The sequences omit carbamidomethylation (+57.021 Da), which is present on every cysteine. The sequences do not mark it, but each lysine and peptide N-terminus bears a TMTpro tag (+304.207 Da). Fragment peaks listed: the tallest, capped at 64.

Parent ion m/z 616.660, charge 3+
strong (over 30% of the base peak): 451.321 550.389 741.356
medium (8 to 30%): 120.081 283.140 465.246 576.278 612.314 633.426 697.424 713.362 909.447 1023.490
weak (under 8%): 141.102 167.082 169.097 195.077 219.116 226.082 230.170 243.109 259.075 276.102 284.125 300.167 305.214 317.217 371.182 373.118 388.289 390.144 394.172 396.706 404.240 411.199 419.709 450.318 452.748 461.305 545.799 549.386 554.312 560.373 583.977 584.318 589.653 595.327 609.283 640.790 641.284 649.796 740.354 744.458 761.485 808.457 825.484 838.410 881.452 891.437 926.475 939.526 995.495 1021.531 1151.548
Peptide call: CFEPANQM(+15.99)VK
Confidence: confident, 99%
Formula: C68[13C]14H132N16[15N]4O23S2 | Calculated monoisotopic mass: 1846.9567 Da | Intensity explained: 78% | Bonds covered: 9 of 9 | Measured neutral mass: 1846.958 Da
Peak annotations: 741.356 -> b3 | 451.321 -> y1 | 550.389 -> y2 | 909.447 -> b5 | 465.246 -> b1 | 612.314 -> b2 | 697.424 -> y3 | 1023.490 -> b6 | 633.426 -> y3-CH4SO | 283.140 -> internal PAN | 713.362 -> a3 | 120.081 -> imm F | 411.199 -> internal PANQ | 881.452 -> a5 | 243.109 -> internal NQ | 169.097 -> internal PA | 554.312 -> y7^2 | 141.102 -> internal PA-CO | 595.327 -> p-CH4SO^3 | 584.318 -> a2 | 838.410 -> b4 | 891.437 -> b5-H2O | 305.214 -> intact tag | 808.457 -> y4-NH3 | 825.484 -> y4 | 545.799 -> y7-NH3^2 | 1151.548 -> b7 | 390.144 -> internal NQM(+15.99) | 761.485 -> y4-CH4SO | 276.102 -> internal QM(+15.99) | 995.495 -> a6 | 939.526 -> y5

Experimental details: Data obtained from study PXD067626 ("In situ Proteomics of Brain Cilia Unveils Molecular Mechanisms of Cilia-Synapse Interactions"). Sample origin: Mus musculus. Sample details: extract: streptavidin-enriched biotinylated proteins; fraction: fraction 6. Peptides were produced with trypsin as the protease. Fragmentation was carried out by HCD.